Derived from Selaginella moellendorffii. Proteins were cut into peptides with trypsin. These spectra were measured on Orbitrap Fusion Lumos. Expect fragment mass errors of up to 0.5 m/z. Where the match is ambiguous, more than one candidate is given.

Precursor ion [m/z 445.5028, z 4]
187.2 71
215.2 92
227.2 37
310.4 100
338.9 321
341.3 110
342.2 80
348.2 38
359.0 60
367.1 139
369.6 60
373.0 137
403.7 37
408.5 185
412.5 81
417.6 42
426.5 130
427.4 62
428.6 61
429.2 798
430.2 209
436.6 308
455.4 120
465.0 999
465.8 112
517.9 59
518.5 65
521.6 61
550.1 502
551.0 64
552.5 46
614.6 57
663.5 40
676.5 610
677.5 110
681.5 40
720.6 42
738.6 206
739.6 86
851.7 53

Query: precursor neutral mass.
1777.982 Da, from (m/z − 1.00728) × 4.

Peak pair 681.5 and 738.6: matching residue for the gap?
Delta = 57.1; match: glycine (G) (residue mass 57.0).

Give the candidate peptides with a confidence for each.
- LDLLPEGIIAPHTHPR	0.99

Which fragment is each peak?
310.4 [y(8)^3+], 341.3 [b(6)^2+], 367.1 [y(10)^3+], 373.0 [y(6)^2+], 408.5 [y(7)^2+], 426.5 [b(8)^2+], 455.4 [b(4)], 465.0 [y(8)^2+], 518.5 [b(10)^2+], 521.6 [y(9)^2+], 550.1 [y(10)^2+], 552.5 [b(5)], 614.6 [y(11)^2+], 681.5 [b(6)], 720.6 [b(7)-H2O], 738.6 [b(7)], 739.6 [b(7) isotope], 851.7 [b(8)]

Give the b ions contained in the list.
b4, b5, b6, b7, b8 and b10.